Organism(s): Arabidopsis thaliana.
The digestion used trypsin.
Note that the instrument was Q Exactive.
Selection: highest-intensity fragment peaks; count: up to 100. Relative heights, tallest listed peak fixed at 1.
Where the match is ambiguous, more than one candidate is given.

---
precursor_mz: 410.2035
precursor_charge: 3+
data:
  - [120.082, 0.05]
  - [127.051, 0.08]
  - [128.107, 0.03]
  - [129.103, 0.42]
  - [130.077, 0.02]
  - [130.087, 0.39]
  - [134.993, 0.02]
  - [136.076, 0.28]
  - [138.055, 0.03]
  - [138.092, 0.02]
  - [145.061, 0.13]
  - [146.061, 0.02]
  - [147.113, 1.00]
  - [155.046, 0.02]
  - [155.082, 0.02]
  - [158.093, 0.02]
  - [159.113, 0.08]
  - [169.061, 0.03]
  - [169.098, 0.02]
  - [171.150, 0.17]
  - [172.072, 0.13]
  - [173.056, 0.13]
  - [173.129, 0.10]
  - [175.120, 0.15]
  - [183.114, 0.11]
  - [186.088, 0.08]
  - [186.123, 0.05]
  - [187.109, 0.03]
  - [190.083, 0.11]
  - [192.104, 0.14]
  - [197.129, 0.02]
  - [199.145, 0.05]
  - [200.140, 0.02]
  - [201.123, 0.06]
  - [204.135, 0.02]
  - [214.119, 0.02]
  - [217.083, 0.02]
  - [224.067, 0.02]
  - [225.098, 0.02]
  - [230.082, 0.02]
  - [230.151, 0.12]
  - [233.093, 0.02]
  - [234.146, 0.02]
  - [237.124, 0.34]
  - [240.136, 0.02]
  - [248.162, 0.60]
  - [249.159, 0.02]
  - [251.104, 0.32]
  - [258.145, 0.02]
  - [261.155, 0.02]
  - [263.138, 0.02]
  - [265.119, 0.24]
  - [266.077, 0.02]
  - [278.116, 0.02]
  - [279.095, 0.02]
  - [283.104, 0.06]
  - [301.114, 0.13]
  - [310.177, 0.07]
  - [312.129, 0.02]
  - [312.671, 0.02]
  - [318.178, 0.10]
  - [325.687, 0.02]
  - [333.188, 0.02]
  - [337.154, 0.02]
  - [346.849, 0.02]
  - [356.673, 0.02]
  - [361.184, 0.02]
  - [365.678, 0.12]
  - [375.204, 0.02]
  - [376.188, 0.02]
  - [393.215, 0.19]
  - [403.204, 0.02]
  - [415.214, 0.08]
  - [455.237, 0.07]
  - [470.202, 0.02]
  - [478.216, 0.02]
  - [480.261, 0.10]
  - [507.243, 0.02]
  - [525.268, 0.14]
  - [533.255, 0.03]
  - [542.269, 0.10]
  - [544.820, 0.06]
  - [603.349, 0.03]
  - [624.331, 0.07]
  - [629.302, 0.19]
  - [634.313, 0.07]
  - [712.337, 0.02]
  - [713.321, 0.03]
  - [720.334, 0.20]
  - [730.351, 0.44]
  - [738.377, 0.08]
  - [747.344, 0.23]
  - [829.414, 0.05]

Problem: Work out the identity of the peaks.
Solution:
* 147.11 = y1
* 261.16 = y2
* 318.18 = y3
* 455.24 = y4
* 542.27 = y5
* 629.30 = y6
* 730.35 = y7
* 365.68 = y7^2
* 829.41 = y8
* 415.21 = y8^2
* 173.06 = b2
* 301.11 = b3
* 129.10 = y1-18
* 130.09 = y1-17
* 712.34 = y7-18
* 713.32 = y7-17
* 356.67 = y7-18^2
* 155.05 = b2-18
* 283.10 = b3-18
* 145.06 = a2
* 312.13 = int. SSH

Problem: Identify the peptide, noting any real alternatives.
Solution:
#1 DGQVVTSSHGNK	almost certain

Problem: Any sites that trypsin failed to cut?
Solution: No site was missed.